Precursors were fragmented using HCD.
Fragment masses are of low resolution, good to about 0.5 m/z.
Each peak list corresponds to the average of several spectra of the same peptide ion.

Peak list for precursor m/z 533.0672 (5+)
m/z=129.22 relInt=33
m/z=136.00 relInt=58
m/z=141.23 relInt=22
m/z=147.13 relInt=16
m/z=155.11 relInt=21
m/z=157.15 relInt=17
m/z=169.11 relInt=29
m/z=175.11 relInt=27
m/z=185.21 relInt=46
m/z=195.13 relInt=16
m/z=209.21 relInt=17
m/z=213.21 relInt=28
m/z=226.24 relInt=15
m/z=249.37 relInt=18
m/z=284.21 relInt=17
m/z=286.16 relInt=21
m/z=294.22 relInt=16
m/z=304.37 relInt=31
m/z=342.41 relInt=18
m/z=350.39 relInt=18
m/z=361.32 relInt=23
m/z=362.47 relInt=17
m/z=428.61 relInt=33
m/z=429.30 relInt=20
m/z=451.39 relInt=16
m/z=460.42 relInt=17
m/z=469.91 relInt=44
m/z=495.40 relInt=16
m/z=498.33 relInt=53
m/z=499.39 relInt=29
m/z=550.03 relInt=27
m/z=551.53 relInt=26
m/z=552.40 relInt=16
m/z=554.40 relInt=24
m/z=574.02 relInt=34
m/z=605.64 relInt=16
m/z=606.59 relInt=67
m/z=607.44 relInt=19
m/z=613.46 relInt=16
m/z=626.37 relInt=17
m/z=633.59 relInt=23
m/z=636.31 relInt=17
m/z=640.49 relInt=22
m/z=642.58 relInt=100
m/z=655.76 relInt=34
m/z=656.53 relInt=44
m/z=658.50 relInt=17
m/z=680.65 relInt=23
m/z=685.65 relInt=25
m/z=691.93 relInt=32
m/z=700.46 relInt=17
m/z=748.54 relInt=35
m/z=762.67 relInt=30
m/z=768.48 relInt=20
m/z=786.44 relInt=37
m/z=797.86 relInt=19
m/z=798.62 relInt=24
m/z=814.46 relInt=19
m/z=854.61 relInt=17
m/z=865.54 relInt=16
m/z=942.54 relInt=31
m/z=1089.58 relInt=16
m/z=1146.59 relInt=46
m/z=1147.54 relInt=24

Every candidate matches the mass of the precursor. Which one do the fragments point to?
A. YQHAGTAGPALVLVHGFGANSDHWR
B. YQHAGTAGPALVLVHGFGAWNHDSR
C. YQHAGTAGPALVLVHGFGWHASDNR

Option A. Tally of matched b and y ions: 24 for A, 19 for B and 19 for C.

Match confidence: 99%
Annotated peaks: y1+ at 175.11; y2+ at 361.32; y3+ at 498.33; y4+ at 613.46; y5+ at 700.46; y6+ at 814.46; y8+ at 942.54; y9+ at 1089.58; y10+ at 1146.59; y11++ at 642.58; y12++ at 691.93; y13++ at 748.54; y14++ at 797.86; y15++ at 854.61; y17+++ at 626.37; b3+ at 429.30; b6+ at 658.50; b8+ at 786.44; b13++ at 640.49; y1-H2O+ at 157.15; b9-H2O+ at 865.54; y10++ or b17+++ at 574.02; imm(Y) at 136.00; y10+ isotope at 1147.54